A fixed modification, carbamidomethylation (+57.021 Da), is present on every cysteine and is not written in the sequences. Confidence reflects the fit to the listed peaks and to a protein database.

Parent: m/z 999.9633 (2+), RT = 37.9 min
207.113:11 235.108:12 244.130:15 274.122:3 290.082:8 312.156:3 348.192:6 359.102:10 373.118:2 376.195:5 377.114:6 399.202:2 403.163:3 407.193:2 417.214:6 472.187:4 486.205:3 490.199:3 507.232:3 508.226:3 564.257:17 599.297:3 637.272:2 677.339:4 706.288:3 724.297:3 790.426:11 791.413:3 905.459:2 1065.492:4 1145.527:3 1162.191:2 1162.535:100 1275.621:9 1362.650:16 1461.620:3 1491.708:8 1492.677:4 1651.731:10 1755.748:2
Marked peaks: 376.20: y3 | 507.23: y4 | 564.26: y5 | 677.34: y6 | 790.43: y7 | 905.46: y8 | 1065.49: y9 | 1162.54: y10 | 1275.62: y11 | 1362.65: y12 | 1491.71: y13 | 1651.73: y14 | 235.11: b2 | 348.19: b3 | 508.23: b4 | 637.27: b5 | 724.30: b6 | 1492.68: b13 | 1145.53: y10-NH3 | 706.29: b6-H2O | 207.11: a2 | 274.12: internal IC | 290.08: internal CE | 359.10: internal CES-H2O | 373.12: internal PCD | 377.11: internal CES | 403.16: internal ICE | 486.21: internal LPCD | 490.20: internal ICES
Leading candidate: SFICESLPCDLIGMNSR
Estimated confidence: 0.99
Modifications: only the fixed ones
Intensity explained: 86%
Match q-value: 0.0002
Neutral mass: 1997.912 Da

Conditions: Cleavage enzyme: trypsin. Fragmented by HCD.